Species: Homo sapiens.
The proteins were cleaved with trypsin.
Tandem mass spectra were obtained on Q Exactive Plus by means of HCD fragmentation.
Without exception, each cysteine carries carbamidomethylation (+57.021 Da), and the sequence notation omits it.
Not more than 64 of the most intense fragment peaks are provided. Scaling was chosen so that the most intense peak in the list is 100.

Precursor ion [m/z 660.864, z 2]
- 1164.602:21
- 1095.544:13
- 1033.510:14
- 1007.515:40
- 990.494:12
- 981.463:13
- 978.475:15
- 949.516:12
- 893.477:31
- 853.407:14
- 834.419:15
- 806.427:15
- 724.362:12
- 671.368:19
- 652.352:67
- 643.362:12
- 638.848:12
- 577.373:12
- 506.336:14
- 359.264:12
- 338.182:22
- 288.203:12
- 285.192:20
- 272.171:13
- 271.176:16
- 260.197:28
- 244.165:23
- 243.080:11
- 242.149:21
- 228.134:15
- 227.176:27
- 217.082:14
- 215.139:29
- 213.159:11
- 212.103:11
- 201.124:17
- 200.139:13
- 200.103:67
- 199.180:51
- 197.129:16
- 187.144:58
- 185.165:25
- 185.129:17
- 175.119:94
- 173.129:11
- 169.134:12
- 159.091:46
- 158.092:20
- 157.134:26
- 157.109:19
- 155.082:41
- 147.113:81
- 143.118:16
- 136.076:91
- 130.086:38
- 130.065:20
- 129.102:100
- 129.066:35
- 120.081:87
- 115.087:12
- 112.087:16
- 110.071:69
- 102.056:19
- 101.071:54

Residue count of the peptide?
Its length is 10 residues.

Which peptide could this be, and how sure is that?
RNTWLYQALR (0.99)

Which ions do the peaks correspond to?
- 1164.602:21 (y9)
- 1095.544:13 (unknown)
- 1033.510:14 (b8)
- 1007.515:40 (unknown)
- 990.494:12 (unknown)
- 981.463:13 (unknown)
- 978.475:15 (unknown)
- 949.516:12 (y7)
- 893.477:31 (unknown)
- 853.407:14 (unknown)
- 834.419:15 (b6)
- 806.427:15 (a6)
- 724.362:12 (unknown)
- 671.368:19 (b5)
- 652.352:67 (parent-17^2)
- 643.362:12 (a5)
- 638.848:12 (unknown)
- 577.373:12 (unknown)
- 506.336:14 (unknown)
- 359.264:12 (unknown)
- 338.182:22 (unknown)
- 288.203:12 (y2)
- 285.192:20 (unknown)
- 272.171:13 (unknown)
- 271.176:16 (y2-17)
- 260.197:28 (unknown)
- 244.165:23 (unknown)
- 243.080:11 (unknown)
- 242.149:21 (unknown)
- 228.134:15 (unknown)
- 227.176:27 (unknown)
- 217.082:14 (unknown)
- 215.139:29 (unknown)
- 213.159:11 (unknown)
- 212.103:11 (unknown)
- 201.124:17 (unknown)
- 200.139:13 (unknown)
- 200.103:67 (unknown)
- 199.180:51 (unknown)
- 197.129:16 (unknown)
- 187.144:58 (unknown)
- 185.165:25 (unknown)
- 185.129:17 (unknown)
- 175.119:94 (y1)
- 173.129:11 (unknown)
- 169.134:12 (unknown)
- 159.091:46 (imm(W))
- 158.092:20 (y1-17)
- 157.134:26 (unknown)
- 157.109:19 (y1-18)
- 155.082:41 (unknown)
- 147.113:81 (unknown)
- 143.118:16 (unknown)
- 136.076:91 (imm(Y))
- 130.086:38 (unknown)
- 130.065:20 (unknown)
- 129.102:100 (unknown)
- 129.066:35 (unknown)
- 120.081:87 (unknown)
- 115.087:12 (unknown)
- 112.087:16 (imm(R-17))
- 110.071:69 (unknown)
- 102.056:19 (unknown)
- 101.071:54 (imm(Q))

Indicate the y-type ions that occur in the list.
y1, y2, y7 and y9.

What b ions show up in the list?
b5, b6 and b8.

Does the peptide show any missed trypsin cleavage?
1 missed: after R1.